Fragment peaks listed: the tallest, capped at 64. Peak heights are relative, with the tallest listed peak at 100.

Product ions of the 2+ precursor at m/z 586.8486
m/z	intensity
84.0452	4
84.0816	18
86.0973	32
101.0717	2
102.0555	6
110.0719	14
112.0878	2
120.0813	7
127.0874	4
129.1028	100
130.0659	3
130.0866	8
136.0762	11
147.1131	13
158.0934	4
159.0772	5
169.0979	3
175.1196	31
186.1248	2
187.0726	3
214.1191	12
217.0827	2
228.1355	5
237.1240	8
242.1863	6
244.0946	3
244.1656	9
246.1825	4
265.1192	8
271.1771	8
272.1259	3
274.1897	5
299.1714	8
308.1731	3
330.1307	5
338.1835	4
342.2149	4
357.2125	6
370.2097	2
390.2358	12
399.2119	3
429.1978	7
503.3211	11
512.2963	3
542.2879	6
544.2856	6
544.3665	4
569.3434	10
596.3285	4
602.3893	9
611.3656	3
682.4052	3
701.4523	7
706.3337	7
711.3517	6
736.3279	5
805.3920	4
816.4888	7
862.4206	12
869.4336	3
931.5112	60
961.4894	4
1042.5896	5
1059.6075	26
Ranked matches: {"LKDDVVIGSVK": "99%"}
Modifications: none
Formula: C52H93N13O17
Monoisotopic mass: 1171.6812 Da
Precursor mass error: +1.2 ppm
Share of listed intensity explained: 56%
Cleavages seen: 9 of 10
Residues whose order the peaks leave open: G8-S9
Peak identities:
147.1131 y1
246.1825 y2
390.2358 y4
503.3211 y5
602.3893 y6
701.4523 y7
816.4888 y8
931.5112 y9
1059.6075 y10
242.1863 b2
357.2125 b3
129.1028 y1-H2O
130.0866 y1-NH3
1042.5896 y10-NH3
330.1307 internal DDV
429.1978 internal DDVV
84.0816 immonium K-NH3
86.0973 immonium L/I

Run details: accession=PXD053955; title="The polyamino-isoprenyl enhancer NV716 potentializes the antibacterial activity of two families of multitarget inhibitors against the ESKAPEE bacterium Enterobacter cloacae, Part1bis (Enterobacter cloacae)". The specimen is from Enterobacter cloacae. Recorded for this sample: strain: ATCC 23355; material: cell lysate; extract: streptavidin enrichment of click-labelled proteins. Protease for the digest: trypsin. For these measurements the instrument was Q Exactive Plus. The peak lists were processed by MaxQuant, which moves fragments of known charge to their 1+ m/z.